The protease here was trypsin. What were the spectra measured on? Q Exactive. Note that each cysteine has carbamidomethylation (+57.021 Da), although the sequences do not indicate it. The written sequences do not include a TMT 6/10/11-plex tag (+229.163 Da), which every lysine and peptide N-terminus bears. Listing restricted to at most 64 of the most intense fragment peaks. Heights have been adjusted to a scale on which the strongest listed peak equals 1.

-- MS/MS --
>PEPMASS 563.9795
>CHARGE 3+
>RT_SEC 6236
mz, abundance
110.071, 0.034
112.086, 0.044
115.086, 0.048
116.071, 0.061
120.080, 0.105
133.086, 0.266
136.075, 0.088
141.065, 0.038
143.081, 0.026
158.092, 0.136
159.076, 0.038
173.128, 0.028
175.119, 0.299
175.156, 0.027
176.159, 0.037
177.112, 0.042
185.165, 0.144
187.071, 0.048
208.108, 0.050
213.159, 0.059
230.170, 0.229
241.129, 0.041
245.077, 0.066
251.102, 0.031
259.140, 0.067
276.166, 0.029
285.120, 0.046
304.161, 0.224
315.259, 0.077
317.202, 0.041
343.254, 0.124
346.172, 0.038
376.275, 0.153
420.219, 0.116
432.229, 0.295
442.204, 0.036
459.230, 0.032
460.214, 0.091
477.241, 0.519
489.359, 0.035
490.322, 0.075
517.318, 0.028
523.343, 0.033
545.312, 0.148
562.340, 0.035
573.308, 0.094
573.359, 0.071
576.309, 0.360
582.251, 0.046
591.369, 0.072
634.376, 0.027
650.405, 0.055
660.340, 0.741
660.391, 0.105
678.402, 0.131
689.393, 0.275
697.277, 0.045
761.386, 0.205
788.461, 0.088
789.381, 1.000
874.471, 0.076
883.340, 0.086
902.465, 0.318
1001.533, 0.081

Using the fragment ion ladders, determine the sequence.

In neutral form, the 3+ precursor at m/z 563.9795 has a mass of 1688.917 Da.

y ladder from the C-terminus, baseline water + proton = 19.018:
y1 175.119: +156.101 = R
y2 276.166: +101.047 = T
y4 420.219: +144.053 = possibly G + S (order not shown)
y5 477.241: +57.022 = G
y6 576.309: +99.068 = V
y7 689.393: +113.084 = L/I
y8 788.461: +99.068 = V
Mass difference, last y ion to MH+: 901.46 = a gap, not read here

b series, N-terminal end first, starting from the mass of a proton (1.007):
b1 317.202: +316.195 = S with the terminal +229.16
b2 432.229: +115.027 = D
b3 545.312: +113.083 = L/I
b4 660.340: +115.028 = D
b5 789.381: +129.041 = E
b6 902.465: +113.084 = L/I
b7 1001.533: +99.068 = V

These steps get as far as SDLDELVLVG(144.053 Da)TR, leaving the gaps open. L is written for L/I.

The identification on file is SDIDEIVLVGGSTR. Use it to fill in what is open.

Gap 144.053 -> GS (144.053)
Its calculated mass is 1688.915 Da, and the precursor gives 1688.917.

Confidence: confident, 99%
Peaks accounted for:
| m/z | ion |
|---|---|
| 175.119 | y1 |
| 276.166 | y2 |
| 420.219 | y4 |
| 477.241 | y5 |
| 576.309 | y6 |
| 689.393 | y7 |
| 788.461 | y8 |
| 573.308 | y11(2+) |
| 317.202 | b1 |
| 432.229 | b2 |
| 545.312 | b3 |
| 660.340 | b4 |
| 789.381 | b5 |
| 902.465 | b6 |
| 1001.533 | b7 |
| 158.092 | y1-17 |
| 259.140 | y2-17 |
| 346.172 | y3-17 |
| 459.230 | y5-18 |
| 460.214 | y5-17 |
| 517.318 | a3 |
| 761.386 | a5 |
| 874.471 | a6 |
| 185.165 | int(IV-28) |
| 213.159 | int(IV) |
| 245.077 | int(DE) |
| 112.086 | R-17 immonium |
| 230.170 | tag ion |